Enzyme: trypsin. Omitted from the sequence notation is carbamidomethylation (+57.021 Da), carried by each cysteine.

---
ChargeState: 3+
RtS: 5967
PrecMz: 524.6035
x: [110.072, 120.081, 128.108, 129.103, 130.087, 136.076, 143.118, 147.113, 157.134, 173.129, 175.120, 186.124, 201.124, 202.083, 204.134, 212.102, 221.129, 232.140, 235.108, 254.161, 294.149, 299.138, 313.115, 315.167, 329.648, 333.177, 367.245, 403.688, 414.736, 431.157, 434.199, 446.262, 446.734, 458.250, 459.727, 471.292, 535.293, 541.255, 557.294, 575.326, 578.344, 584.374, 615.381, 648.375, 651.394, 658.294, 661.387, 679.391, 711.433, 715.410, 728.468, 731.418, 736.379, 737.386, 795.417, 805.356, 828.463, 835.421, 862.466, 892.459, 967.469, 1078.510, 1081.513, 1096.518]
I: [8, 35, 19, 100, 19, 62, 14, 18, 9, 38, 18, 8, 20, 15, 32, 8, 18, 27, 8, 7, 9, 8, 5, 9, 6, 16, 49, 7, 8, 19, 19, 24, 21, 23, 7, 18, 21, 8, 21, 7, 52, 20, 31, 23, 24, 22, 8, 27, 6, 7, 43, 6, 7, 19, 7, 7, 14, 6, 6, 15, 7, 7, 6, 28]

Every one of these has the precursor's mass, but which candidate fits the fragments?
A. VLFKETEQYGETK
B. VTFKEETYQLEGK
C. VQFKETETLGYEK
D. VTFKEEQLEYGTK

Option: B; peptide: VTFKEETYQLEGK. b and y ion matches: 1 for A, 9 for B, 1 for C and 4 for D.

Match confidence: secure, 99%
Matched peaks:
y1-H2O: 129.103
imm Y: 136.076
a2: 173.129
imm F: 120.081
y2: 204.134
y9: 1096.518
y4: 446.262
y5-NH3: 557.294
b2: 201.124
y6: 737.386
y1-NH3: 130.087
y1: 147.113
y3: 333.177
y3-H2O: 315.167
y2-H2O: 186.124
y9-H2O: 1078.510
y8: 967.469
b7: 835.421
Probable second peptide in the scan: RPIPNTPM[Oxidation]LGALM[Oxidation]K (3+, m/z 524.29): b2 254.161, y2 294.149, b3 367.245, y5 535.293, b5 578.344, y6 648.375, b6 679.391, y7 795.417, y8 892.459